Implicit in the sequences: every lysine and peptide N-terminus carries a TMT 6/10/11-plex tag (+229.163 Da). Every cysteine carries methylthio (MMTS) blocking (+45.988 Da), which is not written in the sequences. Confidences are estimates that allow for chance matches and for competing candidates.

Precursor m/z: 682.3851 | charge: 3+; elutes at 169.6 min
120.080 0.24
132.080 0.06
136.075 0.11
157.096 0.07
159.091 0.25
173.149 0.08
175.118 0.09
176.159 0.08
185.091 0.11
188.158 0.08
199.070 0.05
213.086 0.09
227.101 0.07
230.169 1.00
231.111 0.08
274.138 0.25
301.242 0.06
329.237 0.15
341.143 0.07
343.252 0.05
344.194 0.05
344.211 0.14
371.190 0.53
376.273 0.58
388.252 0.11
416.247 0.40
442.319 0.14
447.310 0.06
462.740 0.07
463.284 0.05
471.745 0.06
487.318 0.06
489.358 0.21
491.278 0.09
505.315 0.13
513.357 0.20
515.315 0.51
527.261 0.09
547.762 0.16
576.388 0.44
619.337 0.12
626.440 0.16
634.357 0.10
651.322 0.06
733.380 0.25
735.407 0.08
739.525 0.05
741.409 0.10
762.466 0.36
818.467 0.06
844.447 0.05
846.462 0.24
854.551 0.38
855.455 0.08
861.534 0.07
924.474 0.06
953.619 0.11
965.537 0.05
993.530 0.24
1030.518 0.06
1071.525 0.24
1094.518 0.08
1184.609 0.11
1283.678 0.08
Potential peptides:
- WVPENSEIVWSIK 0.99
Formula: C91[13C]8H151N19[15N]2O25
Precursor error: -3.1 ppm
Explained intensity: 46%
Source protein: AP-1 complex subunit mu-1 (Ap1m1, Q32Q06)
Protein positions: 334-346
Measured neutral mass: 2044.133 Da
Fragment matches:
159.091: W immonium
230.169: tag ion
341.143: int. PEN
376.273: y1
388.252: a1
416.247: b1
487.318: a2
489.358: y2
515.315: b2
576.388: y3
741.409: b4
762.466: y4
855.455: b5
861.534: y5
924.474: b6-H2O
1071.525: b7
1184.609: b8
1283.678: b9
Probably mixed in: VLALLDVPDM[Oxidation]TQEK [z=3] - b2 442.319, y2 505.315, b3 513.357, b4 626.440, b5 739.525, b6 854.551, b7 953.619

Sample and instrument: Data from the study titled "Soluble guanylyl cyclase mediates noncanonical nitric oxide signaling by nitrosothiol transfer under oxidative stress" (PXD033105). Organisms in this study: Mus musculus and Rattus norvegicus. The study asks how soluble guanylyl cyclase (GC1) alpha subunit transfers nitrosothiols to other proteins (transnitrosation) under oxidative stress, including to oxidized thioredoxin 1 and RhoA. Cysteine S-nitrosation targets were identified by TMT-labelled quantitative proteomics with biotin-switch enrichment of modified peptides. The peptides result from digestion with trypsin. Spectra from Q Exactive HF.